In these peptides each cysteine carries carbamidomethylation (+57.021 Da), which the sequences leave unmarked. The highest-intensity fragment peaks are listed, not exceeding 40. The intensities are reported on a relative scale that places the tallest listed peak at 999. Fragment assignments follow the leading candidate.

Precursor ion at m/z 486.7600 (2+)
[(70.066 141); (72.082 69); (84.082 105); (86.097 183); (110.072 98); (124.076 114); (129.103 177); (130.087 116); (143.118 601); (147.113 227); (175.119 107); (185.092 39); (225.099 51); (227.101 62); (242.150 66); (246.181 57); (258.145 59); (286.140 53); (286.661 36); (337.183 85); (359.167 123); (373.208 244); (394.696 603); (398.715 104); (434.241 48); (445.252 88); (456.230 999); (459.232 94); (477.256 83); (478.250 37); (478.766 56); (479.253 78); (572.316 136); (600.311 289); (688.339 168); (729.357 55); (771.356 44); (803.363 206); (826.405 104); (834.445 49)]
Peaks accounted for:
147.113: y1
373.208: y3
359.167: b3
600.311: b5
826.405: b7
129.103: y1-H2O
130.087: y1-NH3
258.145: y2-H2O
434.241: y7-H2O++
572.316: a5
478.250: parent-NH3++
70.066: P immonium
84.082: K-NH3 immonium
86.097: L/I immonium
Best match: SRDQIPEK [0.80]

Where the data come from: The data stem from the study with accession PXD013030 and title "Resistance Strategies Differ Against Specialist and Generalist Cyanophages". Conditions of this sample: organism: Synechococcus; treatment: cyanophage infection. Cleavage enzyme: trypsin. Instrument and fragmentation method: Q Exactive, HCD.